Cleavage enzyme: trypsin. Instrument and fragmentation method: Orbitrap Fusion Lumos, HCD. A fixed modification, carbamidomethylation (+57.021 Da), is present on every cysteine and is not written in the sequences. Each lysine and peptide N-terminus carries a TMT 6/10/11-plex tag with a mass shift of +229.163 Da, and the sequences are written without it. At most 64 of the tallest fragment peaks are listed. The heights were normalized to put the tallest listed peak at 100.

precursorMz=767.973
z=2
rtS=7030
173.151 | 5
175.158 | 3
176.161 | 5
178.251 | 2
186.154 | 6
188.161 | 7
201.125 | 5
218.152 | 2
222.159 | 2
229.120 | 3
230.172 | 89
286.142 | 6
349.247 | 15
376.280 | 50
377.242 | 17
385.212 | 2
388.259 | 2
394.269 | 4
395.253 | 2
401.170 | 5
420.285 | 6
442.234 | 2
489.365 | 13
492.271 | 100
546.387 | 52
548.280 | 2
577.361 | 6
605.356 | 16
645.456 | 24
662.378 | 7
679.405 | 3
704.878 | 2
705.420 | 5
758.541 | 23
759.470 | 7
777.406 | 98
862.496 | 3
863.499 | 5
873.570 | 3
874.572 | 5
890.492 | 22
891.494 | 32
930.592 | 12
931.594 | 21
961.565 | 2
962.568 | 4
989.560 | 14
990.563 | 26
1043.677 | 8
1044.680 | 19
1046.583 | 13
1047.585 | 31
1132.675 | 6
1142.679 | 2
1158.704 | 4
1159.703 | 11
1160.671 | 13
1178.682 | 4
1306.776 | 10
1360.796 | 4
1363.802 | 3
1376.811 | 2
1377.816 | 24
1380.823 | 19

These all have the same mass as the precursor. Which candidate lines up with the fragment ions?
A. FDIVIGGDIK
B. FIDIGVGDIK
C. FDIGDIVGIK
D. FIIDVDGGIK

FDIGDIVGIK, candidate C. Totals of matched b and y ions: 9 for A, 7 for B, 17 for C and 7 for D.

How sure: 0.99
What each peak is:
b2	492.271
b5	777.406
intact tag	230.172
y3	546.387
y1	376.280
y4	645.456
y5	758.541
b6	890.492
b1	377.242
b3	605.356
a1	349.247
b7	989.560
b8	1046.583
y2	489.365
y7	930.592
y8	1043.677
b4	662.378
a3	577.361
internal-DIG	286.142
internal-DI-CO	201.125
internal-DIGD	401.170
y9	1158.704
a6	862.496
y6	873.570
internal-DI	229.120
internal-GDIV	385.212
a7	961.565